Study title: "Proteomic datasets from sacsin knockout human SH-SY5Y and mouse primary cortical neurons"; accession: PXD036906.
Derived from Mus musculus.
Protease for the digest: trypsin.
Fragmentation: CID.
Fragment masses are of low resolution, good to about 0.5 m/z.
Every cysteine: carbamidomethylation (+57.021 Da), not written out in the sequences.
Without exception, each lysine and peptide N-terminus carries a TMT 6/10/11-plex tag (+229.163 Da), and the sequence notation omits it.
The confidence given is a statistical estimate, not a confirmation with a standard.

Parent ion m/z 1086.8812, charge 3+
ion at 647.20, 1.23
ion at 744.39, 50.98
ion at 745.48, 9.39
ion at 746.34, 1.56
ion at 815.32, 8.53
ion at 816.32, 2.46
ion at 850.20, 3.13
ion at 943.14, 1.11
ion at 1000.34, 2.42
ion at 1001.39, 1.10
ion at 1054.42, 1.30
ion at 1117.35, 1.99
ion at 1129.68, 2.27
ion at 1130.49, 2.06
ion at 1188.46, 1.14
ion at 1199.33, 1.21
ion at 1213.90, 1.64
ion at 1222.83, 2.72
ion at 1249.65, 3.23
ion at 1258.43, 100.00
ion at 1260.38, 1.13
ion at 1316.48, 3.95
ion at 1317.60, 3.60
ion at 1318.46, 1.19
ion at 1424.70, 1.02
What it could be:
1) AAAT(+79.97)PEPAVAQPDSTALEGATGQAPPSSK (very likely)
Modified residues: phosphorylation on T4; Mass error: -0.2 ppm; Matched intensity: 91%; Backbone bonds with an ion: 8 of 28; Observed mass: 3257.622 Da; Order taken from the database: A1-E6, P7-V9, P12-T21, G22-Q23, P26-K29
Interpreted peaks:
ion at 647.20, 1.23 y4
ion at 744.39, 50.98 y5
ion at 745.48, 9.39 y5 isotope
ion at 746.34, 1.56 ?
ion at 815.32, 8.53 y6
ion at 816.32, 2.46 y6 isotope
ion at 850.20, 3.13 b6
ion at 943.14, 1.11 ?
ion at 1000.34, 2.42 ?
ion at 1001.39, 1.10 ?
ion at 1054.42, 1.30 ?
ion at 1117.35, 1.99 b9
ion at 1129.68, 2.27 b21++
ion at 1130.49, 2.06 ?
ion at 1188.46, 1.14 b10
ion at 1199.33, 1.21 ?
ion at 1213.90, 1.64 ?
ion at 1222.83, 2.72 b23++
ion at 1249.65, 3.23 ?
ion at 1258.43, 100.00 b24++
ion at 1260.38, 1.13 ?
ion at 1316.48, 3.95 b11
ion at 1317.60, 3.60 b11 isotope
ion at 1318.46, 1.19 ?
ion at 1424.70, 1.02 ?